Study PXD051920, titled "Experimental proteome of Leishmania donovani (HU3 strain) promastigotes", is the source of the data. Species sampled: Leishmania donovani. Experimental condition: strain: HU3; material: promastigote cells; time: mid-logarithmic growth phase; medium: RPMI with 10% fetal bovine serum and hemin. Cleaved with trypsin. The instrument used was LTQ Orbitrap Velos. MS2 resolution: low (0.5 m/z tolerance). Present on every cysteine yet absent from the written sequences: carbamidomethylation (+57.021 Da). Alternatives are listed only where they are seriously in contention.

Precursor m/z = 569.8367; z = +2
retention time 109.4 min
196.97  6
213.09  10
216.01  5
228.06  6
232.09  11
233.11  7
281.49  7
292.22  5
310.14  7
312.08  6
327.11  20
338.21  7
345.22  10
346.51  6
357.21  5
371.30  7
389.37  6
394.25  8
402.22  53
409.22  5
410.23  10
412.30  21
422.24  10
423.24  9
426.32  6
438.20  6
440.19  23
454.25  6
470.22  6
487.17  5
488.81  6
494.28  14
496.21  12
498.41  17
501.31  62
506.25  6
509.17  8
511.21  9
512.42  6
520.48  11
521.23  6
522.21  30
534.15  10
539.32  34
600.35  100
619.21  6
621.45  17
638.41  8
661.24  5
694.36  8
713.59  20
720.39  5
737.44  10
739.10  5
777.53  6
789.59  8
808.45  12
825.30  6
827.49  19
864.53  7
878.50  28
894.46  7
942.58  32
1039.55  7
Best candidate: VPDNIVVGLGR (0.99)
Error: +7.2 ppm; Neutral mass: 1137.659 Da; Residues the ladder does not order: G10-R11
Peak labels:
196.97  6 [?]
213.09  10 [?]
216.01  5 [?]
228.06  6 [?]
232.09  11 [y(2)]
233.11  7 [?]
281.49  7 [?]
292.22  5 [?]
310.14  7 [?]
312.08  6 [b(3)]
327.11  20 [?]
338.21  7 [?]
345.22  10 [y(3)]
346.51  6 [?]
357.21  5 [y(7)(2+)]
371.30  7 [?]
389.37  6 [?]
394.25  8 [?]
402.22  53 [y(4)]
409.22  5 [b(4)-NH3]
410.23  10 [?]
412.30  21 [?]
422.24  10 [?]
423.24  9 [?]
426.32  6 [b(4)]
438.20  6 [?]
440.19  23 [?]
454.25  6 [?]
470.22  6 [?]
487.17  5 [?]
488.81  6 [?]
494.28  14 [?]
496.21  12 [?]
498.41  17 [?]
501.31  62 [y(5)]
506.25  6 [?]
509.17  8 [?]
511.21  9 [?]
512.42  6 [?]
520.48  11 [y(10)(2+)]
521.23  6 [b(5)-H2O]
522.21  30 [b(5)-NH3]
534.15  10 [?]
539.32  34 [b(5)]
600.35  100 [y(6)]
619.21  6 [?]
621.45  17 [?]
638.41  8 [b(6)]
661.24  5 [?]
694.36  8 [?]
713.59  20 [y(7)]
720.39  5 [b(7)-NH3]
737.44  10 [b(7)]
739.10  5 [?]
777.53  6 [?]
789.59  8 [?]
808.45  12 [?]
825.30  6 [?]
827.49  19 [y(8)]
864.53  7 [?]
878.50  28 [?]
894.46  7 [?]
942.58  32 [y(9)]
1039.55  7 [y(10)]